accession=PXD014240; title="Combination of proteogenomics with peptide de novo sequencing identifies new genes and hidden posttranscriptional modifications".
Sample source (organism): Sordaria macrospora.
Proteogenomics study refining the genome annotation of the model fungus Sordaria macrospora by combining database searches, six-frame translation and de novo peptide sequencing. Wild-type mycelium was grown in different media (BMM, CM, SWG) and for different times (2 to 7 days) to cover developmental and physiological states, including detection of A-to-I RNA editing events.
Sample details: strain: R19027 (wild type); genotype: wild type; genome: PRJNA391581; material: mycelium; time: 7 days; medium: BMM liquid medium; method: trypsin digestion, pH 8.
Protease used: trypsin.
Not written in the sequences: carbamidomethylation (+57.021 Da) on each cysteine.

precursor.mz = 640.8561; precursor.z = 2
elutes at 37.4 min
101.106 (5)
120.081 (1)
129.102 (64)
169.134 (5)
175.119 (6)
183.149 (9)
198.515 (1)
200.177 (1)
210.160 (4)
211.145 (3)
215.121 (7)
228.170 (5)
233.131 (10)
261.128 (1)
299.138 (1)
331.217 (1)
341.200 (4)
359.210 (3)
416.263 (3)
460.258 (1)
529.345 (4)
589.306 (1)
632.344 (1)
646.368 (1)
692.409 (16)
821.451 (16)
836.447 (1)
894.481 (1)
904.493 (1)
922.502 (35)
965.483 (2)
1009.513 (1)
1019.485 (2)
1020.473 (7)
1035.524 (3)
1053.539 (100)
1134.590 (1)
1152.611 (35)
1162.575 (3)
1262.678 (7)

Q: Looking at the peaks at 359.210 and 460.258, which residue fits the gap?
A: For a gap of 101.048, the match is threonine (T), with residue mass 101.048.

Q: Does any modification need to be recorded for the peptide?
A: The answer is no.

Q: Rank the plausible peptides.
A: KVMTEYLQLR, 99%

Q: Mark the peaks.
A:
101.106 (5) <a1>
120.081 (1) <n/a>
129.102 (64) <n/a>
169.134 (5) <n/a>
175.119 (6) <y1>
183.149 (9) <n/a>
198.515 (1) <n/a>
200.177 (1) <a2>
210.160 (4) <b2-H2O>
211.145 (3) <b2-NH3>
215.121 (7) <n/a>
228.170 (5) <b2>
233.131 (10) <n/a>
261.128 (1) <n/a>
299.138 (1) <n/a>
331.217 (1) <a3>
341.200 (4) <b3-H2O>
359.210 (3) <b3>
416.263 (3) <y3>
460.258 (1) <b4>
529.345 (4) <y4>
589.306 (1) <b5>
632.344 (1) <parent-NH3(2+)>
646.368 (1) <n/a>
692.409 (16) <y5>
821.451 (16) <y6>
836.447 (1) <n/a>
894.481 (1) <n/a>
904.493 (1) <y7-H2O>
922.502 (35) <y7>
965.483 (2) <n/a>
1009.513 (1) <n/a>
1019.485 (2) <n/a>
1020.473 (7) <n/a>
1035.524 (3) <y8-H2O>
1053.539 (100) <y8>
1134.590 (1) <y9-H2O>
1152.611 (35) <y9>
1162.575 (3) <n/a>
1262.678 (7) <n/a>

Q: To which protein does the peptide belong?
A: alpha-glucosidase (SMACR_08406, A0A8S8ZKS2), residues 923 to 932.

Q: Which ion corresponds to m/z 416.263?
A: The ion y3 gives the peak at m/z 416.263; it corresponds to the last 3 residues (QLR), charge 1+.